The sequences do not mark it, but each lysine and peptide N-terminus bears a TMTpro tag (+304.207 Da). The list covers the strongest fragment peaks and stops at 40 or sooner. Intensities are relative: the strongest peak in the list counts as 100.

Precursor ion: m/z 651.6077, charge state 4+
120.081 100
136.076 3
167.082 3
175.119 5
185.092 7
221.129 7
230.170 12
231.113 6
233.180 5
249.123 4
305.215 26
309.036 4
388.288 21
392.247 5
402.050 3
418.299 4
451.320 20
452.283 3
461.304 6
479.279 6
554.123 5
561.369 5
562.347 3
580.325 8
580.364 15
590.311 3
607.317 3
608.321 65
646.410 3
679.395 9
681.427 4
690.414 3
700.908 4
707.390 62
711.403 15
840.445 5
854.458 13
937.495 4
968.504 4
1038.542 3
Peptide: SSEVFTTFKQEMEK [secure]
Error: -4.5 ppm
Share of listed intensity explained: 82%
Source protein: Alpha-taxilin (TXLNA, P40222)
Protein's organism: Homo sapiens
Residues the ladder does not order: T6-F8
Fragment matches: imm F = 120.081, FT-CO internal = 221.129, FT-H2O internal = 231.113, FT internal = 249.123, cleaved tag = 305.215, b(1) = 392.247, y(1) = 451.320, b(2) = 479.279, KQ internal = 561.369, y(2)-H2O = 562.347, a(3) = 580.325, y(2) = 580.364, b(3)-H2O = 590.311, b(3) = 608.321, a(4) = 679.395, TFK internal = 681.427, KQE internal = 690.414, y(6)++ = 700.908, b(4) = 707.390, y(3) = 711.403, y(4) = 840.445, b(5) = 854.458, b(6)-H2O = 937.495, y(5) = 968.504, b(7)-H2O = 1038.542

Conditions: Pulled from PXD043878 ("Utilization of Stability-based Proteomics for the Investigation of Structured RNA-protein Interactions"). The sample comes from Homo sapiens. Recorded for this sample: strain: LNCaP; material: nuclear lysate. Proteolytic enzyme: trypsin. The instrument was Orbitrap Exploris 480, and the fragmentation method was HCD.